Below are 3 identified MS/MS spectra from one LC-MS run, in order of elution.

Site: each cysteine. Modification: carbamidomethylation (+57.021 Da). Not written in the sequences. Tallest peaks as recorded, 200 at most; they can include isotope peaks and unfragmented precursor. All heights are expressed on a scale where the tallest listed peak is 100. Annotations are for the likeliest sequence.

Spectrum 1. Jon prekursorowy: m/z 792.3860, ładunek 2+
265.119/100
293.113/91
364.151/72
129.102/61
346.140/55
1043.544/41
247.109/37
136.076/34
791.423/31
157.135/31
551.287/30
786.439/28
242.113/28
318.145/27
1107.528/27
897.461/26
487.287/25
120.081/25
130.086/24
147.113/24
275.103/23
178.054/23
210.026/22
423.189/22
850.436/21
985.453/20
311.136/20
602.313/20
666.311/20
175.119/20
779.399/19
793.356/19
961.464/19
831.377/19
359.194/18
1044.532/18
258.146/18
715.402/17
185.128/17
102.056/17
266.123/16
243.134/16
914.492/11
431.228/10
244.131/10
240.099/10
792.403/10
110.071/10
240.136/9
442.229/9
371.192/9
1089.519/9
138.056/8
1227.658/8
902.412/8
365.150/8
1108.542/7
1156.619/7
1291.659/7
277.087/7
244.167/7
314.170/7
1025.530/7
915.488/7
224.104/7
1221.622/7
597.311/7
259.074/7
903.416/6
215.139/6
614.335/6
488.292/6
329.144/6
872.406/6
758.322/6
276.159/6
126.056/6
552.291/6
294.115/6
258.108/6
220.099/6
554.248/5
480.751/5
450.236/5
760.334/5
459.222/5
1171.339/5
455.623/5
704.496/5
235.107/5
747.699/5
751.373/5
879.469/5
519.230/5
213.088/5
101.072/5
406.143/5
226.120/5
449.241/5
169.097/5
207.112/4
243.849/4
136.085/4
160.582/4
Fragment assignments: 147.11 is y1 +K, 276.16 is y2 +E, 423.19 is y3 +M[Oxidation], 551.29 is y4 +K, 666.31 is y5 +D, 779.40 is y6 +L, 850.44 is y7 +A, 1107.53 is y9 +EQ, 1291.66 is y11 +AI, 293.11 is b2 +EY, 364.15 is b3 +A, 129.10 is y1-H2O, 130.09 is y1-NH3, 258.15 is y2-H2O, 359.19 is y3-CH4SO, 487.29 is y4-CH4SO, 602.31 is y5-CH4SO, 715.40 is y6-CH4SO, 786.44 is y7-CH4SO, 914.49 is y8-CH4SO, 961.46 is y8-NH3, 480.75 is y8-H2O++, 1043.54 is y9-CH4SO, 1089.52 is y9-H2O, 1156.62 is y10-CH4SO, 1227.66 is y11-CH4SO, 275.10 is b2-H2O, 346.14 is b3-H2O, 459.22 is b4-H2O, 102.06 is a1, 265.12 is a2, 157.14 is int AI-CO, 185.13 is int AI, 207.11 is int YA-CO, 215.14 is int IE-CO, 235.11 is int YA, 240.10 is int EQ-H2O, 243.13 is int IE, 244.13 is int DK, 258.11 is int EQ, 259.07 is int M[Oxidation]E-H2O, 277.09 is int M[Oxidation]E, 311.14 is int EQA-H2O, 314.17 is int AIE, 329.14 is int EQA, 371.19 is int IEQ, 442.23 is int AIEQ, 101.07 is imm(Q), 136.08 is imm(Y), 266.12 is a2 isotope, 294.12 is b2 isotope, 488.29 is y4-CH4SO isotope, 552.29 is y4 isotope, 915.49 is y8-CH4SO isotope
Candidates:
* EYAIEQALDKM[Oxidation]EK - 0.99
Protein match: Dynein axonemal heavy chain 1 (DNAH1, Q9P2D7)

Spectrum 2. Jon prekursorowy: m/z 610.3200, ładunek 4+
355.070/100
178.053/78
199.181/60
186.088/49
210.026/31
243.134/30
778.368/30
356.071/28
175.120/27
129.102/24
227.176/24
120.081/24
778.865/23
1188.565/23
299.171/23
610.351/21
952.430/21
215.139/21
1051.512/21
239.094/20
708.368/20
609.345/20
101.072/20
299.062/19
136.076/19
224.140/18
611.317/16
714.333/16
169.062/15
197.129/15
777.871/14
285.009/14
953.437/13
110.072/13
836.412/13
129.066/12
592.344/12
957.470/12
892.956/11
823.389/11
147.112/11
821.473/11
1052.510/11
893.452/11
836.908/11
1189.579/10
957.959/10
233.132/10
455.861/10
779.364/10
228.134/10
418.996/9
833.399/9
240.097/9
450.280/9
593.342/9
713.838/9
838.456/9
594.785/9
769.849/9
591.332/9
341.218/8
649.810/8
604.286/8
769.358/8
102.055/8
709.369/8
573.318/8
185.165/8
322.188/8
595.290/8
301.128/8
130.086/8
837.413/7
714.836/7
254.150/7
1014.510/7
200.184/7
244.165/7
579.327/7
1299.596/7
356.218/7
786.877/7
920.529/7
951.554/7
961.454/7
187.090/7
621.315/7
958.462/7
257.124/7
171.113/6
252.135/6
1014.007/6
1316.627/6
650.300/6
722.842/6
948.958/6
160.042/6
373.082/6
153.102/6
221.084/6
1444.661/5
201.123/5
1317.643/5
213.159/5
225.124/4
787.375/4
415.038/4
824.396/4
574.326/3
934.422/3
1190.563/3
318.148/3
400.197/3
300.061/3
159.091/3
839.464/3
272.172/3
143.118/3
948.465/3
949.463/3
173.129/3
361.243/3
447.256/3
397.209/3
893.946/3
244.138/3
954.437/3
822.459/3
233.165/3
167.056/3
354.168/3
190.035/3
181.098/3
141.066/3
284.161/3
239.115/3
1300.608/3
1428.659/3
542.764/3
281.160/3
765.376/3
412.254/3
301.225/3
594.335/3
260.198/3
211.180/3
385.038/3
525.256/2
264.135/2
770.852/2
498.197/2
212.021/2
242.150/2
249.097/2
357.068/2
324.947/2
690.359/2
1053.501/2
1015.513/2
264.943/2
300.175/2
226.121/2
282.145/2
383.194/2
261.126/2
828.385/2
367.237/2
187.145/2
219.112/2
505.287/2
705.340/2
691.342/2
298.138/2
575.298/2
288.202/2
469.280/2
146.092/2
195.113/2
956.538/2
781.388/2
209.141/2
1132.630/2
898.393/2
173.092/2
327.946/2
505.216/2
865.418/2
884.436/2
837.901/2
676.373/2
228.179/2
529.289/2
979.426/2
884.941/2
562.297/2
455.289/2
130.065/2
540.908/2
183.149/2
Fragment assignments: 175.12 is y1 +R, 322.19 is y2 +F, 450.28 is y3 +K, 579.33 is y4 +E, 708.37 is y5 +E, 823.39 is y6 +D, 952.43 is y7 +E, 318.15 is y7+++, 1051.51 is y8 +V, 1188.57 is y9 +H, 594.79 is y9++, 1316.63 is y10 +Q, 1444.66 is y11 +Q, 722.84 is y11++, 786.88 is y12++ +Q, 836.41 is y13++ +V, 892.96 is y14++ +L, 957.47 is y15++ +E, 1014.01 is y16++ +I, 227.18 is b2 +IL, 412.25 is b4 +GQ, 562.30 is y4-NH3, 281.16 is y4-H2O++, 690.36 is y5-H2O, 691.34 is y5-NH3, 934.42 is y7-H2O, 1299.60 is y10-NH3, 649.81 is y10-H2O++, 650.30 is y10-NH3++, 713.84 is y11-H2O++, 714.33 is y11-NH3++, 777.87 is y12-H2O++, 778.37 is y12-NH3++, 884.44 is y14-NH3++, 948.47 is y15-H2O++, 948.96 is y15-NH3++, 199.18 is a2, 299.17 is int LGQ, 341.22 is int LVQ, 356.22 is int IEL, 455.29 is int IELV, 469.28 is int LVQQ, 101.07 is imm(Q), 102.06 is imm(E), 110.07 is imm(H), 120.08 is imm(F), 200.18 is a2 isotope, 228.18 is b2 isotope, 300.18 is int LGQ isotope, 595.29 is y9++ isotope, 709.37 is y5 isotope, 714.84 is y11-NH3++ isotope, 778.87 is y12-NH3++ isotope, 779.36 is y12-NH3++ 2nd isotope, 787.38 is y12++ isotope, 824.40 is y6 isotope, 836.91 is y13++ isotope, 837.41 is y13++ 2nd isotope, 884.94 is y14-NH3++ isotope, 893.45 is y14++ isotope, 893.95 is y14++ 2nd isotope, 949.46 is y15-NH3++ isotope, 953.44 is y7 isotope, 954.44 is y7 2nd isotope, 1014.51 is y16++ isotope, 1052.51 is y8 isotope, 1300.61 is y10-NH3 isotope
Candidates:
* ILGQIELVQQQHVEDEEKFR - 0.99
Protein match: Dynein axonemal heavy chain 1 (DNAH1, Q9P2D7)

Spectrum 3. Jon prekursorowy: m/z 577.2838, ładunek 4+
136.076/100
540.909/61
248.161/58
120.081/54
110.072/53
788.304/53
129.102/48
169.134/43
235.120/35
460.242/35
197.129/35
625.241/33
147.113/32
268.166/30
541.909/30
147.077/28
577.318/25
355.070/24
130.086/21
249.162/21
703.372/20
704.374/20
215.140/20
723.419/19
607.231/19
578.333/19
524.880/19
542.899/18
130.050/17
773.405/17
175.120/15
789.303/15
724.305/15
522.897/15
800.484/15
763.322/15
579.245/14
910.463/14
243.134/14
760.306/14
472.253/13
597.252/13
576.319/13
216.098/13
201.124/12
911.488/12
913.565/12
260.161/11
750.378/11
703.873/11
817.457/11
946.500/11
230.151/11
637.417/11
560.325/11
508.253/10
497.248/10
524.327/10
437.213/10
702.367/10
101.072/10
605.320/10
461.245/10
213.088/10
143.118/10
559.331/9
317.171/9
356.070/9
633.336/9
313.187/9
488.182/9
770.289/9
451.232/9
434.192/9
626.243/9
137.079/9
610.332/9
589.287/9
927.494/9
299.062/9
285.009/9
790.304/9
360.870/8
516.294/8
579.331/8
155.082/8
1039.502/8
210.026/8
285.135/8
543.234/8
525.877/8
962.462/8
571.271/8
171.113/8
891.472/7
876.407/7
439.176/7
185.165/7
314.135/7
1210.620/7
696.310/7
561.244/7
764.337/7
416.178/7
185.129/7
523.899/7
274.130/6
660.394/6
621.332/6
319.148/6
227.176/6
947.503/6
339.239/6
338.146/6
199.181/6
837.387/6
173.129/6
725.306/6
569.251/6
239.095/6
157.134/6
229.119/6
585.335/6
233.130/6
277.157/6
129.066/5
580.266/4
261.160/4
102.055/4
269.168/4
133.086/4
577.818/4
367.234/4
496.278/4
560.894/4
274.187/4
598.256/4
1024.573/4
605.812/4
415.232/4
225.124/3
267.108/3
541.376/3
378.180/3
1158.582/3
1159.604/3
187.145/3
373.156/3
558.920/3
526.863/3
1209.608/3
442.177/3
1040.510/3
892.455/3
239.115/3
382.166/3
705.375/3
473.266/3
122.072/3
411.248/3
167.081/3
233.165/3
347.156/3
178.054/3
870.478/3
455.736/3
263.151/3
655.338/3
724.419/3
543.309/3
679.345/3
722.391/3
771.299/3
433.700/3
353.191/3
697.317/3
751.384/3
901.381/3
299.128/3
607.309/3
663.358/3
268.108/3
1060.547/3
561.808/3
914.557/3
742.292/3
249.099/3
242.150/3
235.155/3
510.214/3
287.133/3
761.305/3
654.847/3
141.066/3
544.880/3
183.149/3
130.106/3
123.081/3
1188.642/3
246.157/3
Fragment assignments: 147.11 is y1 +K, 248.16 is y2 +T, 460.24 is y4 +PD, 589.29 is y5 +E, 702.37 is y6 +I, 773.41 is y7 +A, 910.46 is y8 +H, 455.74 is y8++, 1039.50 is y9 +E, 1209.61 is y11 +AV, 654.85 is y12++ +V, 703.37 is y13++ +P, 235.12 is b2 +HP, 439.18 is b4 +GM[Oxidation], 510.21 is b5 +A, 625.24 is b6 +D, 788.30 is b7 +Y, 901.38 is b8 +I, 129.10 is y1-H2O, 130.09 is y1-NH3, 230.15 is y2-H2O, 571.27 is y5-H2O, 892.46 is y8-H2O, 274.13 is b3-H2O, 561.24 is b6-CH4SO, 607.23 is b6-H2O, 724.31 is b7-CH4SO, 770.29 is b7-H2O, 837.39 is b8-CH4SO, 760.31 is a7, 268.17 is int PVA, 314.14 is int PDT, 338.15 is int EHA, 367.23 is int PVAV, 373.16 is int PGM[Oxidation]A, 437.21 is int AVEH, 451.23 is int EHAI, 488.18 is int PGM[Oxidation]AD, 496.28 is int PVAVE, 633.34 is int PVAVEH, 102.06 is imm(E), 110.07 is imm(H), 136.08 is imm(Y), 130.11 is y1-H2O isotope, 137.08 is imm(Y) isotope, 249.16 is y2 isotope, 269.17 is int PVA isotope, 461.25 is y4 isotope, 626.24 is b6 isotope, 703.87 is y13++ isotope, 725.31 is b7-CH4SO isotope, 761.31 is a7 isotope, 771.30 is b7-H2O isotope, 789.30 is b7 isotope, 790.30 is b7 2nd isotope, 1040.51 is y9 isotope
Candidates:
* HPGM[Oxidation]ADYIPVAVEHAIEPDTK - 0.99
Protein match: Nuclear pore membrane glycoprotein 210-like (NUP210L, Q5VU65)

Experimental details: The sample was prepared from Homo sapiens. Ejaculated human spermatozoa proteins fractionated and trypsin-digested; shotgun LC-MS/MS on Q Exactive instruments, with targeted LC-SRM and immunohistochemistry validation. Conditions of this sample: material: ejaculated spermatozoa. The digest was prepared with trypsin. The technique used to fragment the peptides was HCD.